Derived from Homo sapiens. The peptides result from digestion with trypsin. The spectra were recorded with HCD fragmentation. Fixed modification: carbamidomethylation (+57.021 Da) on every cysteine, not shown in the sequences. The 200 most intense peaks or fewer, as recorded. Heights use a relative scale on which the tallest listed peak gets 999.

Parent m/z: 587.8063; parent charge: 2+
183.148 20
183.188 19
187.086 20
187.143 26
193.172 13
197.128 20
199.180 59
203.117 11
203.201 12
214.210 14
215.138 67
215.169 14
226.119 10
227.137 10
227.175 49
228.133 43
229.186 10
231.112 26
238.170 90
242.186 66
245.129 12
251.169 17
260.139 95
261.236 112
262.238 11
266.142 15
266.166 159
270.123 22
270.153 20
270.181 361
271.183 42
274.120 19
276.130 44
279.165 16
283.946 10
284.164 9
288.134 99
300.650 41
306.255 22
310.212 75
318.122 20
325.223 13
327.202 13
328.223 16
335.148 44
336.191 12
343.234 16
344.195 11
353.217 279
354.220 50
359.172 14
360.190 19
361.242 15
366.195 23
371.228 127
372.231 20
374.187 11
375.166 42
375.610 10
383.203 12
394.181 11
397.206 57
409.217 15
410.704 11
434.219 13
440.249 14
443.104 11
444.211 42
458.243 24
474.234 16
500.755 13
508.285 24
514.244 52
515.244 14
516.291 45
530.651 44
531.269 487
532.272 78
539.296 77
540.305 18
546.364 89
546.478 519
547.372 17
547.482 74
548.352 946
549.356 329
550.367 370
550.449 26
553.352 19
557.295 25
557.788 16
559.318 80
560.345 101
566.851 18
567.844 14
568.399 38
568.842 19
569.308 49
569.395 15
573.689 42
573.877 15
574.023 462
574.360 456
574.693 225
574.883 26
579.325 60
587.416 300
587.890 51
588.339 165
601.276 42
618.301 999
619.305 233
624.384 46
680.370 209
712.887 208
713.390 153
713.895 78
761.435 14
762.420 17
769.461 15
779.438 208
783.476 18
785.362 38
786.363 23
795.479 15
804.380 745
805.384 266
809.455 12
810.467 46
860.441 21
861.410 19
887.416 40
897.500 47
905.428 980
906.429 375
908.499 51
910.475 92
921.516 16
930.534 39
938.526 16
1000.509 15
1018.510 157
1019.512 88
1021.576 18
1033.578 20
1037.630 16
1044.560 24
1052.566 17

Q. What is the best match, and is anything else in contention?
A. [Carbamyl]-LITWSPVCR (0.99)

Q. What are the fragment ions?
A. 187.143 is internal IT-CO | 197.128 is internal PV | 215.138 is internal IT | 242.186 is a2 | 260.139 is internal TW-CO | 270.123 is internal TW-H2O | 270.181 is b2 | 271.183 is b2 M+1 | 274.120 is internal WS | 288.134 is internal TW | 300.650 is y5-H2O++ | 318.122 is y2-NH3 | 335.148 is y2 | 343.234 is a3 | 353.217 is b3-H2O | 354.220 is b3-H2O M+1 | 371.228 is b3 | 372.231 is b3 M+1 | 375.166 is internal TWS | 394.181 is y6-NH3++ | 434.219 is y3 | 444.211 is y7-H2O++ | 500.755 is y8-H2O++ | 514.244 is y4-NH3 | 515.244 is y4-NH3 M+1 | 531.269 is y4 | 532.272 is y4 M+1 | 539.296 is b4-H2O | 540.305 is b4-H2O M+1 | 601.276 is y5-NH3 | 618.301 is y5 | 619.305 is y5 M+1 | 804.380 is y6 | 805.384 is y6 M+1 | 887.416 is y7-H2O | 905.428 is y7 | 906.429 is y7 M+1 | 1018.510 is y8 | 1019.512 is y8 M+1

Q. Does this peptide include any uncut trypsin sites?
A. None.

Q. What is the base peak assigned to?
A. The signal at m/z 618.301 corresponds to y5, namely the last 5 residues (SPVCR), charge 1+.

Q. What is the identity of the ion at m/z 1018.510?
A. Ion: y8. m/z: 1018.510. Corresponds to the last 8 residues (ITWSPVCR), charge 1+.

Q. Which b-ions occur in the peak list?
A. b2 and b3.